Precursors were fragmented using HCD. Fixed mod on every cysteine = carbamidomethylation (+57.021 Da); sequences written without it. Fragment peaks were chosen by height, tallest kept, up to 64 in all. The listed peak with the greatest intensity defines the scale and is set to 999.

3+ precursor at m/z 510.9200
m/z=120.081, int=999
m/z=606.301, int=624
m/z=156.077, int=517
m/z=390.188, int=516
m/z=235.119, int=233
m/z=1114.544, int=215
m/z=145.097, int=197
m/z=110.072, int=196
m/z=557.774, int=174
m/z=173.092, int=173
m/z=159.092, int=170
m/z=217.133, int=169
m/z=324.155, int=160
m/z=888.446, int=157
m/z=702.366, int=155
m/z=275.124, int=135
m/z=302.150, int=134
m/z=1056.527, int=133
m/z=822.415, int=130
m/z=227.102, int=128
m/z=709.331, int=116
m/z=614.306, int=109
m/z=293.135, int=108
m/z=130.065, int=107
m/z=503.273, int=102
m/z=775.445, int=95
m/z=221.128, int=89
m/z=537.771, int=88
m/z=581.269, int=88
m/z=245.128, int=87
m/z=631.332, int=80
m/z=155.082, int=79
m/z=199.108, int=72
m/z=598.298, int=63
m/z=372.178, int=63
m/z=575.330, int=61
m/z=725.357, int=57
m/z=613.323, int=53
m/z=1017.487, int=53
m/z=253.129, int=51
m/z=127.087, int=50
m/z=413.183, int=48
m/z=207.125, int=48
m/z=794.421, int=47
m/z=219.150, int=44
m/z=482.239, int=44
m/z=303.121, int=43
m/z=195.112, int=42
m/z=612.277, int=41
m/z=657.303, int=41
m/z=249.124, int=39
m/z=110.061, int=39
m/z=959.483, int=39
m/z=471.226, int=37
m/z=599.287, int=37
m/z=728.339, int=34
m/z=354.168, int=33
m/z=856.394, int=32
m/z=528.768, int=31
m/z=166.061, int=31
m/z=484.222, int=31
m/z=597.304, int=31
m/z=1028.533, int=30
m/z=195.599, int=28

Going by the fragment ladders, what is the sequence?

From precursor m/z 510.9200 and charge 3+, the neutral mass comes to 1529.738 Da.

y ions: C-terminus first, starting mass water plus a proton (19.018):
y1 156.077: +137.059 = H
y2 293.135: +137.058 = H
y3 390.188: +97.053 = P
y4 503.273: +113.085 = L/I
y5 631.332: +128.059 = Q
y6 702.366: +71.034 = A
y7 888.446: +186.080 = W
y8 1017.487: +129.041 = E
y9 1114.544: +97.057 = P
Remainder from the last y ion to MH+: 416.20 = a gap that this step does not resolve

Combined: <416.20>PEWAQLPHH. These steps give only the mass of each gap. L stands for leucine or isoleucine, which have the same mass.

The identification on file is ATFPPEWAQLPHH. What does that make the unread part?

The gap of 416.20 is ATFP, calculated 416.206.
Peptide mass: 1529.742 Da (calculated).

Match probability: 0.99
Peaks accounted for: y1 156.077, y2 293.135, y3 390.188, y3^2+ 195.599, y4 503.273, y5 631.332, y6 702.366, y7 888.446, y8 1017.487, y9 1114.544, y9^2+ 557.774, y10^2+ 606.301, b2 173.092, y2-H2O 275.124, y3-H2O 372.178, y5-NH3 614.306, b2-H2O 155.082, b3-H2O 302.150, a2 145.097, internal PP 195.112, internal PE-CO 199.108, internal PH-CO 207.125, internal FP-CO 217.133, internal TF-CO 221.128, internal PE 227.102, internal PH 235.119, internal FP 245.128, internal TF 249.124, internal PPE 324.155, internal PEW 413.183, internal FPPE 471.226, internal PEWA 484.222, internal PPEWA 581.269, internal PEWAQ 612.277, internal PPEWAQ 709.331, internal PEWAQL 725.357, H immonium 110.072, F immonium 120.081, W immonium 159.092